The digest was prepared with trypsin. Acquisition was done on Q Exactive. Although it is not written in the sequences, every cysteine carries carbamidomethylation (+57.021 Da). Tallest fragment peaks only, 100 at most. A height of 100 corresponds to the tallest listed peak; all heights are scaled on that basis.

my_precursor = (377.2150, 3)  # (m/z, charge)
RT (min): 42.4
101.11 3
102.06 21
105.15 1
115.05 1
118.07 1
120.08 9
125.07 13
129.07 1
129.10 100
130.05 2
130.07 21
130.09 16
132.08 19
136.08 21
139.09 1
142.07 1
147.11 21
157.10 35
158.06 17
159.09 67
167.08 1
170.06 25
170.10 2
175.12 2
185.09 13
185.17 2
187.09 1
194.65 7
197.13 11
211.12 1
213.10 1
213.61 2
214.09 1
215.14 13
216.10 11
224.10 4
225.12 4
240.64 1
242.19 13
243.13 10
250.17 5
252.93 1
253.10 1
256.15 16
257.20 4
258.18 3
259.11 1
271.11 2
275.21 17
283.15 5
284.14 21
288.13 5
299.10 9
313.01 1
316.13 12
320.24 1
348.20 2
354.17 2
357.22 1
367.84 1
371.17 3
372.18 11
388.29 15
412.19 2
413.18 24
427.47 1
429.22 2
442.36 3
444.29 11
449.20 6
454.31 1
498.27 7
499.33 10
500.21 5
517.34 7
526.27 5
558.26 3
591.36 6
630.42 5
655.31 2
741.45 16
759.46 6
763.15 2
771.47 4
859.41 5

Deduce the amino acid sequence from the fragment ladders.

A precursor at m/z 377.2150 with charge 3+ means a neutral mass of 1128.623 Da.

y series (read from the C-terminus; start 19.018, water plus a proton):
y1 147.11: +128.09 = K
y2 275.21: +128.10 = K
y3 388.29: +113.08 = L/I
y4 517.34: +129.05 = E
y5 630.42: +113.08 = L/I
y6 759.46: +129.04 = E
Subtracting the last y ion from MH+: 370.17 = a stretch that the mass alone does not identify

The b series goes from the N-terminus, and its starting value is a proton (1.007):
b2 185.09: +184.08 = a gap, perhaps P + S
b3 371.17: +186.08 = W
b4 500.21: +129.04 = E

From these steps alone: [184.08 Da]WELELKK. L stands for leucine or isoleucine, which have the same mass.

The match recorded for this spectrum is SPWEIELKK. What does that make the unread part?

SP weighs 184.085, for the gap of 184.08.
The peptide's calculated mass is 1128.618 Da.

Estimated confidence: 99%
Matched peaks: {"y1": 147.11, "y2": 275.21, "y3": 388.29, "y3^2+": 194.65, "y4": 517.34, "y5": 630.42, "y6": 759.46, "y8^3+": 348.20, "b2": 185.09, "b3": 371.17, "b4": 500.21, "y1-H2O": 129.10, "y1-NH3": 130.09, "y2-H2O": 257.20, "y2-NH3": 258.18, "y4-H2O": 499.33, "y4-H2O^2+": 250.17, "y6-H2O": 741.45, "b2-H2O": 167.08, "a2": 157.10, "int. EIE-H2O": 354.17, "int. EIE": 372.18, "int. PWE": 413.18, "int. WEI": 429.22, "int. PWEI": 526.27, "int. WEIE": 558.26, "int. PWEIE": 655.31, "Imm-K": 101.11, "Imm-E": 102.06, "Imm-W": 159.09}